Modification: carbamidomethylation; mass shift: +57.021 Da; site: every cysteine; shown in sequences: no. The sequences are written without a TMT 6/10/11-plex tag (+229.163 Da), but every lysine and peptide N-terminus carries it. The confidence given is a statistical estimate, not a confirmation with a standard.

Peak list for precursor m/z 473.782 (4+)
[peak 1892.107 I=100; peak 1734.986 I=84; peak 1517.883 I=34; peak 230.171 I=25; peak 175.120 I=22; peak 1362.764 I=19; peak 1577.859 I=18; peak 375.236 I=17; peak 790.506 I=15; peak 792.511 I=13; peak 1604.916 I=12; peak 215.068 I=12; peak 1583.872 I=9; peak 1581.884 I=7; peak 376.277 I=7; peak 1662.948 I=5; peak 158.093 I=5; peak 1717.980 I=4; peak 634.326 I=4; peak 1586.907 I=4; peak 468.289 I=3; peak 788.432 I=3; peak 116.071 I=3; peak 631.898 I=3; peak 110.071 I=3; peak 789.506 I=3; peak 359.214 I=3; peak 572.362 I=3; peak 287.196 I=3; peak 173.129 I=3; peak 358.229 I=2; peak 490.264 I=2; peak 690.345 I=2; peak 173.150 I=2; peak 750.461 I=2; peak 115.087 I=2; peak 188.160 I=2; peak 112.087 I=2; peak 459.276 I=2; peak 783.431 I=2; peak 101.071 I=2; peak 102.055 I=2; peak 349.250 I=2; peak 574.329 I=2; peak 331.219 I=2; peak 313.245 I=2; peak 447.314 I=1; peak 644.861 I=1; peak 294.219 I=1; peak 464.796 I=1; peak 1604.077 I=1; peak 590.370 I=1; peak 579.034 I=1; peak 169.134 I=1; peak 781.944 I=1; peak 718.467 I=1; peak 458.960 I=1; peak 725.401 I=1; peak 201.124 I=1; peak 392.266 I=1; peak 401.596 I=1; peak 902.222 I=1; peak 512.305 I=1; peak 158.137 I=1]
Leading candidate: EKKEAEDSLR
Est. probability: 0.99
Mods: only the fixed ones | Monoisotopic mass: 1891.0983 Da | Backbone bonds with an ion: 6 of 9 | From protein: Asparagine--tRNA ligase, cytoplasmic (NARS1, O43776) | Position in protein: 81-90 | Species: Homo sapiens
Peak labels: 175.120 (y(1) +R), 375.236 (y(3) +SL), 490.264 (y(4) +D), 690.345 (y(6) +AE), 359.214 (b(1) +E), 401.596 (b(4)^3 +KKE), 468.289 (b(6)^3 +AE), 1517.883 (b(7) +D), 1604.916 (b(8) +S), 158.093 (y(1)-NH3), 1586.907 (b(8)-H2O), 331.219 (a(1)), 1892.107 (precursor), 102.055 (immonium E), 112.087 (immonium R-NH3), 230.171 (intact tag)

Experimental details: Material from Homo sapiens was analysed. Recorded for this sample: strain: iPSC line with NKX2-1 GFP and SFTPC tdTomato reporters; material: iPSC-derived alveolar epithelial type 2 cells; genotype: doxycycline-inducible KRAS G12D in AAVS1; extract: whole proteome; tmt mix: doxycycline vs vehicle. Proteins were proteolysed with trypsin. Acquired on Q Exactive HF-X. The peak lists were processed by MaxQuant, which moves fragments of known charge to their 1+ m/z.